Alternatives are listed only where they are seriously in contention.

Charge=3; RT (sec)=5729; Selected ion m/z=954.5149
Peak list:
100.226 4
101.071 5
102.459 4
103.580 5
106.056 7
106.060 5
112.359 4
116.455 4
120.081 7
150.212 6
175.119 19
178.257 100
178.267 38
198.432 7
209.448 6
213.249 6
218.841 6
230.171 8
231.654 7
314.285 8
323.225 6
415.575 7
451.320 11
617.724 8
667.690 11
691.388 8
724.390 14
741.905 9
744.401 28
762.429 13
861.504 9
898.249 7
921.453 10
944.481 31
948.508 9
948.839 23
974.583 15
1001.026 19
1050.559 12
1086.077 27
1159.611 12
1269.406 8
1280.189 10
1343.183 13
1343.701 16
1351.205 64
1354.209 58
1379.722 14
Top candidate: [TMTpro]-SERDEK[TMTpro]EFEELVAFIQQR - secure, 99%
PTMs: a TMTpro tag on the N-terminus and a TMTpro tag on K6 | Molecular formula: C114[13C]14H203N29[15N]4O40 | Mass error: +0.4 ppm | Explained intensity: 35% | Backbone bonds with an ion: 9 of 17 | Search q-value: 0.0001 | Protein's organism: Mus musculus | Measured neutral mass: 2860.523 Da
Fragment ions:
Imm-Q	101.071
Imm-F	120.081
y1	175.119
y5	691.388
b7++	741.905
y6	762.429
y7	861.504
b5	921.453
b10++	944.481
parent-H2O+++	948.508
parent-NH3+++	948.839
y8	974.583
b11++	1001.026
b12++	1050.559
b13++	1086.077
b14++	1159.611
b16++	1280.189
y11	1379.722

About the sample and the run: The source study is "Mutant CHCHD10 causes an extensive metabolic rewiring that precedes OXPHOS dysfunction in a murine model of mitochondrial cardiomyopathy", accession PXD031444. Derived from Mus musculus. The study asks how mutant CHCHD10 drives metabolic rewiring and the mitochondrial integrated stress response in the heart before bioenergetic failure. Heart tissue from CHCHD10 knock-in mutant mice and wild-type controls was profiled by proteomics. Sample details: material: heart. Proteolysis: trypsin. Mass spectrometer Orbitrap Fusion Lumos, fragmentation HCD.